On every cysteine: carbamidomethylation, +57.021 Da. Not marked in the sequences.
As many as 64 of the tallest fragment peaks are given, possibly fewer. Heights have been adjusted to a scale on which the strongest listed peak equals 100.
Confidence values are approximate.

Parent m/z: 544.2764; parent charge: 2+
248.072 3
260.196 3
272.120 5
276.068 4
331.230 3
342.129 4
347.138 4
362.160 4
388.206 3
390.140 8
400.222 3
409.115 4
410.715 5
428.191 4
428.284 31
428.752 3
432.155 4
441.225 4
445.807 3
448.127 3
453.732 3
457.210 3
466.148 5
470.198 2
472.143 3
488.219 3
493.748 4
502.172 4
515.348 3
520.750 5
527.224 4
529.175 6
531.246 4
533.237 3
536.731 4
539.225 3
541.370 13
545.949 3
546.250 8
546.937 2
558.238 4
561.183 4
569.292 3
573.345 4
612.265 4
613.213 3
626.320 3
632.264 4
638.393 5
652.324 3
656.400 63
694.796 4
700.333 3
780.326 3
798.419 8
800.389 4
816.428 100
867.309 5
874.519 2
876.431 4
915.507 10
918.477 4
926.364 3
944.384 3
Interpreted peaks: {"260.196": "y2+ +LK", "331.230": "y3+ +A", "428.284": "y4+ +P", "541.370": "y5+ +L", "656.400": "y6+ +D", "816.428": "y7+ +C", "915.507": "y8+ +V", "272.120": "b3+ +GDV", "432.155": "b4+ +C", "638.393": "y6-H2O+", "798.419": "y7-H2O+", "529.175": "b5-H2O+", "488.219": "internal VCDL"}
ID: GDVCDLPALK
Confidence: more likely than not, 65%
Close rivals: GDVCDLPAIK [less likely, 35%]
Precursor neutral mass: 1086.538 Da

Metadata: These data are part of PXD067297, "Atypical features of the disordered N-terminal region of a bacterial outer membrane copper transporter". Organism: Caulobacter vibrioides NA1000. Experimental condition: strain: NA1000; medium: PYE. Protein digestion was performed with trypsin. Tandem mass spectra were obtained on timsTOF Pro.